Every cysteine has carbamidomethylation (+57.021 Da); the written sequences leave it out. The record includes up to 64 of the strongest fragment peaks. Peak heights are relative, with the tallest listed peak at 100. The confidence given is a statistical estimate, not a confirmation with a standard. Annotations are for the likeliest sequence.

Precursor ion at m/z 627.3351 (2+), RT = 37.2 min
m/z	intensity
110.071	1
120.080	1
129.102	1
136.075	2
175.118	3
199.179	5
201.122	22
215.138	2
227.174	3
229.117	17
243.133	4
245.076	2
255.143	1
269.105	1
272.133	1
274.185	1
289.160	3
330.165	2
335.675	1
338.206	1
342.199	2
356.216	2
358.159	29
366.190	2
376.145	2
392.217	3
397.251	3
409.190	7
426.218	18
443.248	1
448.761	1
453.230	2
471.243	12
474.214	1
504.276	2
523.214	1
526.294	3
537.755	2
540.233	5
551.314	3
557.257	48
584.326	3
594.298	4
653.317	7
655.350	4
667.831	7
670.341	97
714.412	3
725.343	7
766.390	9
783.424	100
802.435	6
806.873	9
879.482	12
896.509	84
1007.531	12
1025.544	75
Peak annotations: 175.118 = y1; 289.160 = y2; 426.218 = y3; 557.257 = y4; 670.341 = y5; 335.675 = y5++; 783.424 = y6; 392.217 = y6++; 896.509 = y7; 448.761 = y7++; 1025.544 = y8; 229.117 = b2; 358.159 = b3; 471.243 = b4; 584.326 = b5; 272.133 = y2-NH3; 409.190 = y3-NH3; 540.233 = y4-NH3; 653.317 = y5-NH3; 879.482 = y7-NH3; 1007.531 = y8-H2O; 504.276 = y8-H2O++; 453.230 = b4-H2O; 201.122 = a2; 330.165 = a3; 443.248 = a4; 199.179 = int(LL-CO); 215.138 = int(LE-CO); 227.174 = int(LL); 243.133 = int(LE); 269.105 = int(MH); 338.206 = int(LEL-H2O); 356.216 = int(LEL); 110.071 = imm(H)
Peptide candidates:
1. DLELLLMHNR	very strong, 99%
PTMs: none
Theoretical neutral mass: 1252.6598 Da
Precursor mass error: -3.3 ppm
Share of listed intensity explained: 88%
Bond coverage: 8 of 9
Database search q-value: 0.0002
Source protein: 60S ribosomal protein L32 (PPAR00522_LOCUS6170, A0A7S0UUS7)
Observed mass: 1252.656 Da
Order not shown by the fragments: D1-L2

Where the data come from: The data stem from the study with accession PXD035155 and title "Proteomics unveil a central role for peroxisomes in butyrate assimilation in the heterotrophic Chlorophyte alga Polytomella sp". The sample under study is from Polytomella sp. SAG 198.80. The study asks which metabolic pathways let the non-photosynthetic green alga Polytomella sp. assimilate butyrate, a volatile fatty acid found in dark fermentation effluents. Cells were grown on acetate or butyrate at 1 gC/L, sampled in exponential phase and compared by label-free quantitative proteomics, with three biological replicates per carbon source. Sample conditions: strain: SAG 198.80; material: cells; medium: HAP medium with acetate (1 gC/L); time: exponential growth phase. Peptides were produced with trypsin as the protease. The mass spectrometer was Q Exactive HF.